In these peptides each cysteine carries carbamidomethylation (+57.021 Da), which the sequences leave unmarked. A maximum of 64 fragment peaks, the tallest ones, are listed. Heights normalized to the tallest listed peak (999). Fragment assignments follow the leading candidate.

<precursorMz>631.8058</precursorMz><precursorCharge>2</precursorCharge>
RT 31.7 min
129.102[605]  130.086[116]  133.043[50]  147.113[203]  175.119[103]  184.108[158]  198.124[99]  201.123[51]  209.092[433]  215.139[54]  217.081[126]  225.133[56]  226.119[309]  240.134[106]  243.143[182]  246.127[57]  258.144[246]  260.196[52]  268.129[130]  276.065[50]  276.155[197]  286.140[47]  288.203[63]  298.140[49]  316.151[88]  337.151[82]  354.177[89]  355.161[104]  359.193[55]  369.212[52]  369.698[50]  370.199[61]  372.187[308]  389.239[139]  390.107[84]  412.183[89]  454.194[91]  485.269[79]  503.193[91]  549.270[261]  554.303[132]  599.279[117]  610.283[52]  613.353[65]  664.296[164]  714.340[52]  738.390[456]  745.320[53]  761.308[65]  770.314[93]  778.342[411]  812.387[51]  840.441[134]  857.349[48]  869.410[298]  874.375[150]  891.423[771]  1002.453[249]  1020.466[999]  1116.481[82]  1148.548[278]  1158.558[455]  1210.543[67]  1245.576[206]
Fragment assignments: y1 +K 147.113, y2 +E 276.155, y3 +I 389.239, y4 +C 549.270, y5 +D 664.296, y6 +N 778.342, y7 +L 891.423, y8 +E 1020.466, y9 +K 1148.548, b2 +NK 243.143, b3 +E 372.187, b4 +L 485.269, b6 +ND 714.340, b7 +C 874.375, y1-H2O 129.102, y1-NH3 130.086, y2-H2O 258.144, y6-NH3 761.308, y8-H2O 1002.453, b2-H2O 225.133, b2-NH3 226.119, b3-H2O 354.177, b3-NH3 355.161, b7-NH3 857.349, int. DC 276.065, int. NDC 390.107, int. LNDC 503.193, imm. C(cam) 133.043
Top candidate: NKELNDCIEK - almost certain, 99%
Mods: only the fixed ones; Formula: C51H87N15O20S; Precursor mass error: -0.2 ppm; Share of listed intensity explained: 59%; Bond coverage: 9 of 9; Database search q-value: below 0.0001; Stretches of unproven order: none

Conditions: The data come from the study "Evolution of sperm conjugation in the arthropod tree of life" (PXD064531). Recorded for this sample: organism: Cuerna striata; material: spermatostyles (pooled from several males); extract: SDS-PAGE gel slice, in-gel tryptic digest; fraction: gel slice 2. Protein cleavage by trypsin. The experiment used Orbitrap Fusion Lumos as its mass spectrometer.